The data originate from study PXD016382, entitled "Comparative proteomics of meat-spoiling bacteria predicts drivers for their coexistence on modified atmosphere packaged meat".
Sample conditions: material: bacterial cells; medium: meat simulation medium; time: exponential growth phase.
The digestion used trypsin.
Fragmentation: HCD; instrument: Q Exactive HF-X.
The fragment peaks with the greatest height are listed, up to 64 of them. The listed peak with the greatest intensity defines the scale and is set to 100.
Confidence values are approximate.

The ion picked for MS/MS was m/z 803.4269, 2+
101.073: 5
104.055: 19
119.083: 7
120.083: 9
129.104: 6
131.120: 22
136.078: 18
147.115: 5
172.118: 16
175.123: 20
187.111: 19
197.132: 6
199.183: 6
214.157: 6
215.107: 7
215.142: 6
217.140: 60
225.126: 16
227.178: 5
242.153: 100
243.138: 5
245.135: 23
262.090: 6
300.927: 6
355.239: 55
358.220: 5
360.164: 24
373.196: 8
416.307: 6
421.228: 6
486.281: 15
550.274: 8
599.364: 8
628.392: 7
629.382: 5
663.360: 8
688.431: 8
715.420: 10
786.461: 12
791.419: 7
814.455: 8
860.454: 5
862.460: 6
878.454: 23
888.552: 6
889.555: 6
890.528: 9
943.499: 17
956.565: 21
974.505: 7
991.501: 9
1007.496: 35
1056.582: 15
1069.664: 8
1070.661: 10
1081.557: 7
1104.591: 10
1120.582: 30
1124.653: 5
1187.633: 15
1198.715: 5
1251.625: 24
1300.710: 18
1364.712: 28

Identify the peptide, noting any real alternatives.
LQLMIESQLEM(+15.99)VR
ID confidence: fairly high

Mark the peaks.
y1 175.123; y3 421.228; y4 550.274; y5 663.360; y6 791.419; y7 878.454; y8 1007.496; y9 1120.582; y10 1251.625; y11 1364.712; b2 242.153; b3 355.239; b4 486.281; b5 599.364; b8 943.499; b9 1056.582; y7-CH4SO 814.455; y10-CH4SO 1187.633; y11-CH4SO 1300.710; b2-NH3 225.126; a2 214.157; internal IE-CO 215.142; internal IE 243.138; internal LMI 358.220; internal QLM 373.196; imm(Q) 101.073; imm(M) 104.055
Probably mixed in: MIDVNNFENMQIGLASPDKIR, 3+, precursor 802.42. Ions: b2 245.135; b3 360.164; y3 416.307; y6 715.420; y7 786.461; y9 956.565